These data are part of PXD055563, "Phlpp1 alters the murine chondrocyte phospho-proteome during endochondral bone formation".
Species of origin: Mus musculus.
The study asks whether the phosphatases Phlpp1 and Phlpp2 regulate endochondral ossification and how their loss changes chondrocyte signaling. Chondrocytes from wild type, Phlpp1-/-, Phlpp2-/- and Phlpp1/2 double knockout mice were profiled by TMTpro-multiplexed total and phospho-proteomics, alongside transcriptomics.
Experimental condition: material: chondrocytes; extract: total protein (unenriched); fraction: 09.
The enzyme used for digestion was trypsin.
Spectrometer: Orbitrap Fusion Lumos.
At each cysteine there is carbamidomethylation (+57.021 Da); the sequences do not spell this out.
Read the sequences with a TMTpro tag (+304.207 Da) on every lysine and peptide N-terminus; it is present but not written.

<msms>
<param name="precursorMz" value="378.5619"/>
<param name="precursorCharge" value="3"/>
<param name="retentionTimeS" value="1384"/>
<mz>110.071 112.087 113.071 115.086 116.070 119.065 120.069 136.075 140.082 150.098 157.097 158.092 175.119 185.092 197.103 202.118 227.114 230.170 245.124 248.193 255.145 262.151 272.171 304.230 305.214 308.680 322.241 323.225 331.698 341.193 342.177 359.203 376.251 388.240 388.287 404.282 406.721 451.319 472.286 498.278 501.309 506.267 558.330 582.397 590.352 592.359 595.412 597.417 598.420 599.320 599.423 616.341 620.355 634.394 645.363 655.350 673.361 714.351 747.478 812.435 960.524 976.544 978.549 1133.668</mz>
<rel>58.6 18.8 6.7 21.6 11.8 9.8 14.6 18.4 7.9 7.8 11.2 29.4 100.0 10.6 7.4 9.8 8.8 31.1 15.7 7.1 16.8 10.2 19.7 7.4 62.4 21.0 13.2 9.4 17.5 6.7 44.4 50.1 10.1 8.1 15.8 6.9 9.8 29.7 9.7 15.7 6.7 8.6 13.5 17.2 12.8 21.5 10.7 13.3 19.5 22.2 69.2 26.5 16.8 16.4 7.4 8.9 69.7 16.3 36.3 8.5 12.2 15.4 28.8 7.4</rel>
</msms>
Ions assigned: y1+ = 175.119, y7+ = 673.361, intact tag = 305.214, y3+ = 359.203, y3-NH3+ = 342.177, y1-NH3+ = 158.092, y6+ = 616.341, y6-NH3+ = 599.320, immonium R-NH3 = 112.087, b4++ = 331.698, y2-NH3+ = 245.124, b3-NH3+ = 558.330, y2+ = 262.151, y4+ = 472.286, y7-H2O+ = 655.350, b5++ = 388.240, b4-NH3+ = 645.363, p+ = 1133.668, y3-H2O+ = 341.193, b2-NH3+ = 501.309
Matches: {"RGGSLPSR": "almost certain"}
Elemental formula: C41[13C]7H85N15[15N]2O14
Monoisotopic mass: 1132.6637 Da
Precursor mass error: +0.1 ppm
Share of listed intensity explained: 42%
From protein: Basement membrane-specific heparan sulfate proteoglycan core protein (Hspg2, E9PZ16)
Residues: 2568-2575